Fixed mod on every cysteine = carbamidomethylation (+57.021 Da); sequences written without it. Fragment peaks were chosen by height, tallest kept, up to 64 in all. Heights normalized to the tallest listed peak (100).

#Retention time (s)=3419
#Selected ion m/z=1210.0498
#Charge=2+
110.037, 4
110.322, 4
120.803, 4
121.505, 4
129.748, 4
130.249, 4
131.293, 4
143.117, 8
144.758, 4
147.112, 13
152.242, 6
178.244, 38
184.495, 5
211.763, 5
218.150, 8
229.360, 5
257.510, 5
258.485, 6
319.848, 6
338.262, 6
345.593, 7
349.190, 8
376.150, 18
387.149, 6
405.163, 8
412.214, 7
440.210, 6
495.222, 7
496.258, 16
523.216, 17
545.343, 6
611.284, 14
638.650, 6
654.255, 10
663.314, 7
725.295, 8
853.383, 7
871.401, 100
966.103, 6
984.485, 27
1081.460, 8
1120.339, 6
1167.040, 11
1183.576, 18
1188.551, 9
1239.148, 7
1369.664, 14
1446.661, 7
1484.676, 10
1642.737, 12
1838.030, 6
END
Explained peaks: 143.12 = a2, 147.11 = y1, 218.15 = y2, 349.19 = y3, 376.15 = PYD internal, 405.16 = TSTD internal, 496.26 = y4, 523.22 = PYDF internal, 611.28 = y5, 654.26 = PYDFM internal, 725.30 = PYDFMA internal, 853.38 = y7-H2O, 871.40 = y7, 984.49 = y8, 1183.58 = y10, 1369.66 = y11, 1484.68 = y12
What it could be:
1) AVTSTDAMSADWAQLPYDFMAK [high, 99%]
Mods: none
Intensity explained: 56%
Cleavages seen: 10 of 21
Protein match: GMP synthase [glutamine-hydrolyzing] (guaA, A0A2D3LLC2)
Residues: 462-483

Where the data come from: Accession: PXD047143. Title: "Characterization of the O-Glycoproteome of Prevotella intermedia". Organism(s): Prevotella intermedia ATCC 25611 = DSM 20706. Sample conditions: strain: ATCC 25611. Digestion protease: trypsin. The spectra were recorded on Orbitrap Fusion Lumos.